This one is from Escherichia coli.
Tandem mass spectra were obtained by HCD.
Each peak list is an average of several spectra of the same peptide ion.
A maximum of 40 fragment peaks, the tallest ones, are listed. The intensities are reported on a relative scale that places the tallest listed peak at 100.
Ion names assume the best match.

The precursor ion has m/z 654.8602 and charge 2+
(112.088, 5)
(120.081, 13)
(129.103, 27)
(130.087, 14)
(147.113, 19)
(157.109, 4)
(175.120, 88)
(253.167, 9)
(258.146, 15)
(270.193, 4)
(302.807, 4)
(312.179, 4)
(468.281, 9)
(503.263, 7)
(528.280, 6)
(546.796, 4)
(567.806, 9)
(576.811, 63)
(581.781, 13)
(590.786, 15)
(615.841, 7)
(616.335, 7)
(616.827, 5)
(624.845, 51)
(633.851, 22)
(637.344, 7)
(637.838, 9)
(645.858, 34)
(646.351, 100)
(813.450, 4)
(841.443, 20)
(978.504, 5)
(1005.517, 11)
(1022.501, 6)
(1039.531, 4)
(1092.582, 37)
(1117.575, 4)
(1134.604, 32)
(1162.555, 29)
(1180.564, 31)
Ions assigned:
ion	m/z
y1 +R	175.120
y3 +HR	468.281
y8	1039.531
b2 +LR	270.193
b4 +EE	528.280
b7 +LAE	841.443
b8 +H	978.504
b9 +R	1134.604
b9++	567.806
y1-H2O	157.109
y8-NH3	1022.501
b2-NH3	253.167
b5-H2O++	312.179
b9-NH3	1117.575
a7	813.450
p-H2O++	645.858
p-NH3++	646.351
imm R-NH3	112.088
What it could be:
1. LREELAEHRR (confident)
Matched intensity: 46%